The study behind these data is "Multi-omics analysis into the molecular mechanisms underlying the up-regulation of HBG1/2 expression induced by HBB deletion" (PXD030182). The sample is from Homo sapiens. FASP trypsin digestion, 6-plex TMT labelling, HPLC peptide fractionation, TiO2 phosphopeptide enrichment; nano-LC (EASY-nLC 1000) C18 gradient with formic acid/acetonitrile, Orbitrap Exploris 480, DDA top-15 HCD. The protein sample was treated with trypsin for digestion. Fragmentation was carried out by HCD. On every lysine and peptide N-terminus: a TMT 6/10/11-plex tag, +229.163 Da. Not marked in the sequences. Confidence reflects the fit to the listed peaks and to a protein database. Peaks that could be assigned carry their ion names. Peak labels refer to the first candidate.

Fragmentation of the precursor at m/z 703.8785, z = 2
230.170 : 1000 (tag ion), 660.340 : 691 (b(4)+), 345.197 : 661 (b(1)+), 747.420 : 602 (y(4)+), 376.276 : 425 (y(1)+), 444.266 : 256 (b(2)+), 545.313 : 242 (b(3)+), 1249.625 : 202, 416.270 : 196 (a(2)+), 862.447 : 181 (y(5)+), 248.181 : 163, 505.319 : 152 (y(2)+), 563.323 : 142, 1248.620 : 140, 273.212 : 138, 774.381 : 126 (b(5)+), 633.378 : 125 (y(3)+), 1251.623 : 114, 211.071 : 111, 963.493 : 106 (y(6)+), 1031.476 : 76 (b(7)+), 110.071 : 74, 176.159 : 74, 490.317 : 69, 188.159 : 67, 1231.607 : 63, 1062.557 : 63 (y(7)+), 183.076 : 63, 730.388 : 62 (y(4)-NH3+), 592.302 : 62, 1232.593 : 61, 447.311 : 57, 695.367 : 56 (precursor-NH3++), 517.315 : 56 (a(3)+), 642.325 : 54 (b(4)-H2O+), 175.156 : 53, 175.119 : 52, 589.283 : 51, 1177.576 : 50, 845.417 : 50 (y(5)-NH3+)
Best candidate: DVTN[Deamidated]NQEK - 99%
Theoretical neutral mass: 1405.7455 Da
Explained intensity: 74%
Bonds covered: 7 of 7
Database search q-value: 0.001
Protein: Exosome complex exonuclease RRP44 (DIS3, Q9Y2L1)
Organism: Homo sapiens
Measured neutral mass: 1405.742 Da
Residues the ladder does not order: none